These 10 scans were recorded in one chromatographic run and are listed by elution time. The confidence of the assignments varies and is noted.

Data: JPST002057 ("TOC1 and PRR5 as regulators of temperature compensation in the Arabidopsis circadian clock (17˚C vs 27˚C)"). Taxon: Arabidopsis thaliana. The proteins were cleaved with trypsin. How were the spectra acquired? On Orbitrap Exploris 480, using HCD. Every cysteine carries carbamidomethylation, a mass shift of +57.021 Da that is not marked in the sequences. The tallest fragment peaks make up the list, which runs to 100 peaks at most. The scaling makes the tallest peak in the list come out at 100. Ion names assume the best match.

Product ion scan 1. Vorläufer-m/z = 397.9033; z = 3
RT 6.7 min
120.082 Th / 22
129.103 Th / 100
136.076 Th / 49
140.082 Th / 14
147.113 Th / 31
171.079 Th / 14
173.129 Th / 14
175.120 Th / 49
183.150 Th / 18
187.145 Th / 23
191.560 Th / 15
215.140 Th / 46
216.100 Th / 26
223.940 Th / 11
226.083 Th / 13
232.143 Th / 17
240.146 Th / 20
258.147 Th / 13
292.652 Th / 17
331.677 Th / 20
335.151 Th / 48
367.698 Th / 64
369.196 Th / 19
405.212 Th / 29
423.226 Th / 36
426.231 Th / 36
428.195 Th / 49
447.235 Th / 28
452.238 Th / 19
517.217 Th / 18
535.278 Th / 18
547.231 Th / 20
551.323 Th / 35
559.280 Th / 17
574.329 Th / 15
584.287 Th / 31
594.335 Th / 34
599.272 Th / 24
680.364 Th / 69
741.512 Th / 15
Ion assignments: y1 +R at 175.120, y2 +G at 232.143, y5 +GAS at 447.235, y6^2 +H at 292.652, y9^2 +GPI at 426.231
First choice: KVIGPIHGASGR
How sure: 90%

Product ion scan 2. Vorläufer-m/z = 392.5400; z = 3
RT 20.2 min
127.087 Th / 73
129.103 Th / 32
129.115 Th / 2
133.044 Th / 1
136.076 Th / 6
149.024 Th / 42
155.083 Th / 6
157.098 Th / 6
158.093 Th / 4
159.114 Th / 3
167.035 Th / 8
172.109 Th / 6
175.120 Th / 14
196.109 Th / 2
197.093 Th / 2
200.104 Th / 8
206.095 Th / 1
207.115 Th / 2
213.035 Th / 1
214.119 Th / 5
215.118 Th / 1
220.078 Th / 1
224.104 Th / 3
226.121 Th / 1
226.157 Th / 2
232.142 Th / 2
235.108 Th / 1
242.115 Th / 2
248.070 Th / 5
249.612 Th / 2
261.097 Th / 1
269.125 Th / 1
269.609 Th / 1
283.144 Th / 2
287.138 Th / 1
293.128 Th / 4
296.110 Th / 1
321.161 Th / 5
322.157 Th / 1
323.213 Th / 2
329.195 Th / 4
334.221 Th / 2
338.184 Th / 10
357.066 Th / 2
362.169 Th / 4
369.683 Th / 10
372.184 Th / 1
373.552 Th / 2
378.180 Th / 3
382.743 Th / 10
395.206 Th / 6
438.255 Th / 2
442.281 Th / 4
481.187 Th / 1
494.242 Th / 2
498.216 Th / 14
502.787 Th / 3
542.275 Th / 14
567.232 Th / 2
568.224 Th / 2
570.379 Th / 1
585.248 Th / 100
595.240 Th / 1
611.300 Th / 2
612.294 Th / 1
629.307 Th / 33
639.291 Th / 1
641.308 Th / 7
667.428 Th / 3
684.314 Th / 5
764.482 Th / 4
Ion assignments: y1 +R at 175.120, y2 +Y at 338.184, y5 +M(ox)GV at 641.308, y5^2 at 321.161, y1-NH3 at 158.093, R immonium at 129.115, Y immonium at 136.076
First choice: KFMKM(ox)GVYR
How sure: 85%
Another precursor seems to contribute: GPQEPPKLGPR (3+, m/z 392.56): b2 at 155.083, y3 at 329.195, y4 at 442.281, y6 at 667.428, y7 at 764.482

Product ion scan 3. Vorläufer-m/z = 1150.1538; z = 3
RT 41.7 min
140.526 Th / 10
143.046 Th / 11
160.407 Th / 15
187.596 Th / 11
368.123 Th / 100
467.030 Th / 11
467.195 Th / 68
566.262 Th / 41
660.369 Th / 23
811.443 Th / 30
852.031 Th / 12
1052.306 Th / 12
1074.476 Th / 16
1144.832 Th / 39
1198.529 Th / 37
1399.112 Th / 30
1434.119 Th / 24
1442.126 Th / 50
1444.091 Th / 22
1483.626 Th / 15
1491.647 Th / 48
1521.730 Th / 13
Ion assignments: y6 at 660.369, y22^2 at 1198.529, y28^2 at 1442.126, y29^2 +V at 1491.647, b3 +DDH at 368.123, b4 +V at 467.195, b5 +V at 566.262
First choice: DDHVVSGNGGDAQSSCTRPEMEGESADVEVSAR
How sure: 60%

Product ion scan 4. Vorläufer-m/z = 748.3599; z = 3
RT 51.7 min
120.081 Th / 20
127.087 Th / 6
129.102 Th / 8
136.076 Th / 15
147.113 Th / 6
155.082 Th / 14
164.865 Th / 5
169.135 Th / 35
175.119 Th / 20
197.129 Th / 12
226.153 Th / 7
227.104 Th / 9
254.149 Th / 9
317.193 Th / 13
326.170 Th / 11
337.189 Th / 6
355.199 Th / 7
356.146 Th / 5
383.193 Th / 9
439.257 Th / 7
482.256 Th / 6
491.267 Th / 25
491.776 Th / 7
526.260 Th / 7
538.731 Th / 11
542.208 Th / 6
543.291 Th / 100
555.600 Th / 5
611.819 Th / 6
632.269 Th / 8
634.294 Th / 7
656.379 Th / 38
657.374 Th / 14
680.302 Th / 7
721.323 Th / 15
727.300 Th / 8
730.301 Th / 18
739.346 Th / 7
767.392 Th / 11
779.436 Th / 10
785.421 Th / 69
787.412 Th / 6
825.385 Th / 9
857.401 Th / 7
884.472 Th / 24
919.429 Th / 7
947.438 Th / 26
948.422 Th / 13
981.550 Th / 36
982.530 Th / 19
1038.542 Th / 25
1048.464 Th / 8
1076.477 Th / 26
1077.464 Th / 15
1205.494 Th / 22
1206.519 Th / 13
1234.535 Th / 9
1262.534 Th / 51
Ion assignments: y1 +R at 175.119, y3 +AA at 317.193, y5 +PE at 543.291, y6 +L at 656.379, y7 +E at 785.421, y8 +V at 884.472, y9 +P at 981.550, y9^2 at 491.267, y10 +G at 1038.542, b6 at 634.294, b7 +S at 721.323, b9 +PE at 947.438, b10 +E at 1076.477, b10^2 at 538.731, b11 +E at 1205.494, b12 +G at 1262.534, b13^2 +P at 680.302, y5-NH3 at 526.260, y7-H2O at 767.392, a9 at 919.429, a10 at 1048.464, a12 at 1234.535, int GP-CO at 127.087, int GP at 155.082, int PV-CO at 169.135, int PV at 197.129, int PE at 227.104, int GPV at 254.149, int PVE at 326.170, int PEE at 356.146, int EGPV at 383.193, int PVEL at 439.257, int PEEEG at 542.208, F immonium at 120.081
First choice: AGSFRDSPEEEGPVELPEAAR
How sure: 99%

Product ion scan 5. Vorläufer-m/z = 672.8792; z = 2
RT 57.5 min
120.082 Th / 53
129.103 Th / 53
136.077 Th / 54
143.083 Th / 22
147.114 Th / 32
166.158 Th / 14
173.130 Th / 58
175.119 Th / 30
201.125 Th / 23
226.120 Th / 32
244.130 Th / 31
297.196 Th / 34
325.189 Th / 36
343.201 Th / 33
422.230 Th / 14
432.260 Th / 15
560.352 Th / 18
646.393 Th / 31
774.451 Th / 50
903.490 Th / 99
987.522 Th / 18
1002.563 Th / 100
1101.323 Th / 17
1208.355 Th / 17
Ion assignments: y1 +R at 175.119, y4 +GSI at 432.260, y6 +TI at 646.393, y7 +Q at 774.451, y8 +E at 903.490, y9 +V at 1002.563, b2 +AA at 143.083, b3 +T at 244.130, b4 +V at 343.201, b3-H2O at 226.120, b4-H2O at 325.189, int TV-CO at 173.130, int TV at 201.125
First choice: AATVVEQTIGSIR
How sure: 99%

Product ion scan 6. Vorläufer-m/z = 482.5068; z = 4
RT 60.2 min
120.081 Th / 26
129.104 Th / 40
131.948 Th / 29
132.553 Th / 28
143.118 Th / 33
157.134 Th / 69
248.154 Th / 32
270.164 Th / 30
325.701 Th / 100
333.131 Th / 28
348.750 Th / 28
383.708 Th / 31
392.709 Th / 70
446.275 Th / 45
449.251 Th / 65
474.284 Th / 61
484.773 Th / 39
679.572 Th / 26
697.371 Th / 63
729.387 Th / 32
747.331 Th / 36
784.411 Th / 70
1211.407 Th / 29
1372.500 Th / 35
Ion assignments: y4 at 446.275, y7 +GGH at 697.371, y8 +S at 784.411, y8^2 at 392.709, y9^2 +L at 449.251, y10^2 +A at 484.773, y8-H2O^2 at 383.708
First choice: MGLSDKDIVALSGGHTLGR
How sure: 90%

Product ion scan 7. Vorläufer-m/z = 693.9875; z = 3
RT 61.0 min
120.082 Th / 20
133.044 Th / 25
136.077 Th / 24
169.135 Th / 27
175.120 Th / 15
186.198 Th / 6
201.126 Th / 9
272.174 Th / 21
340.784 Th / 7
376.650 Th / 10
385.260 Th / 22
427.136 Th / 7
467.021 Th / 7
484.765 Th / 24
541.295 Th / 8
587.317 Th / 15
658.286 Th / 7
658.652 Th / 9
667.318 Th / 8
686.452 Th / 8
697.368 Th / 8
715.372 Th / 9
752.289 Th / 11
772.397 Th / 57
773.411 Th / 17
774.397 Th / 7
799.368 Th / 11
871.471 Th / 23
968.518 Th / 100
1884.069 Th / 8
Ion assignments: y1 +R at 175.120, y2 +P at 272.174, y3 +I at 385.260, y5 +SD at 587.317, y6 +Q at 715.372, y7 +G at 772.397, y8 +V at 871.471, y9 +P at 968.518, y9^2 at 484.765, b6 at 752.289, y6-H2O at 697.368, F immonium at 120.082, C(cam) immonium at 133.044
First choice: VFCCGQSCLPVGQSDIPR
How sure: 99%

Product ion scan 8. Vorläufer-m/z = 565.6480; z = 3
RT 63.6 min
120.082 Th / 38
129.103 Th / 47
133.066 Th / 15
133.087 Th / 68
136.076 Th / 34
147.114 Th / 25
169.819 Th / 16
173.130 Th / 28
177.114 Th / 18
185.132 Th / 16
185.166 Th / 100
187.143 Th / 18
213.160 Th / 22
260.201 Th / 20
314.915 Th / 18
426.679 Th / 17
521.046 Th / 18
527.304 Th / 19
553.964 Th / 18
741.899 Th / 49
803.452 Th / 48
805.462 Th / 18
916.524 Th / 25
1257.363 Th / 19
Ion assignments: y1 +K at 147.114, y2 +L at 260.201, y8 at 803.452, y9 +I at 916.524, y10^2 +H at 527.304, y14^2 at 741.899, b2 +IV at 213.160, y1-H2O at 129.103, a2 at 185.166, int IA at 185.132
First choice: IVSLDNHIALACAGLK
How sure: 90%

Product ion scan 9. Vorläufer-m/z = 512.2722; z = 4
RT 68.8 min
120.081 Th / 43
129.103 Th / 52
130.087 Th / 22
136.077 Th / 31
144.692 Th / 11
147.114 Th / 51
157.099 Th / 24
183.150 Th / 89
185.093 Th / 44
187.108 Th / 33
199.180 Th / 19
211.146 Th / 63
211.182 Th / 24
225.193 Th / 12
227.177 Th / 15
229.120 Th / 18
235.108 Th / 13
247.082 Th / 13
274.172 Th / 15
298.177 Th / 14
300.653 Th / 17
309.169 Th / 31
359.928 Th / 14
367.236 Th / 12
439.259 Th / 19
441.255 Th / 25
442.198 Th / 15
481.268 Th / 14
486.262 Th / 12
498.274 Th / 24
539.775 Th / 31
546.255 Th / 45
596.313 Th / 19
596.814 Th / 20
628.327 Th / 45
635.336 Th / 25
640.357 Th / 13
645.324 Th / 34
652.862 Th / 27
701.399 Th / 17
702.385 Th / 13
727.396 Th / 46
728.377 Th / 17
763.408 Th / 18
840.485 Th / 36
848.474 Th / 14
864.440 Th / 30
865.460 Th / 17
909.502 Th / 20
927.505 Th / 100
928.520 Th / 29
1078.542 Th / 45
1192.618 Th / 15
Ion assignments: y1 +K at 147.114, y3 +FF at 441.255, y4 +G at 498.274, y5 +H at 635.336, y7 +TQ at 864.440, y9 +DV at 1078.542, y9^2 at 539.775, y10^2 +I at 596.313, y11^2 +L at 652.862, y15^2 at 865.460, b5 at 546.255, b6 +V at 645.324, y1-H2O at 129.103, y1-NH3 at 130.087, int PLID at 439.259, F immonium at 120.081, y10^2 iso1 at 596.814
First choice: STKDNVPLIDVTQHGFFK
How sure: 99%

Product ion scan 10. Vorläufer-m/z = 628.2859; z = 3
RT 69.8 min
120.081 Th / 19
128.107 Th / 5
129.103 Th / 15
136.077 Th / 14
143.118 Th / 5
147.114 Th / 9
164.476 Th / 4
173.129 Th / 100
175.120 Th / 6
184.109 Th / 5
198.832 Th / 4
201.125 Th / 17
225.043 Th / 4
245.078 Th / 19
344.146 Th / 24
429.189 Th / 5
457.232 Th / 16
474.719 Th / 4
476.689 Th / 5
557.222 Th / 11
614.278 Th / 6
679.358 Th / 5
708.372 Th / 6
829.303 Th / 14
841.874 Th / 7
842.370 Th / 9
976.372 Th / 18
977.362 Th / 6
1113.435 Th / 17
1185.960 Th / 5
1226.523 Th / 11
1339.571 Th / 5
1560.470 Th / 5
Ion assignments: y1 +K at 147.114, y7 at 829.303, y8 +F at 976.372, y9 +H at 1113.435, y9^2 at 557.222, y10 +L at 1226.523, y14^2 at 841.874, b2 +TV at 201.125, y1-H2O at 129.103, a2 at 173.129, int DE at 245.078, int VDE at 344.146, int HFGS at 429.189, int DEVI at 457.232, F immonium at 120.081, y14^2 iso1 at 842.370
First choice: TVDEVILHFGSMCCSK
How sure: 90%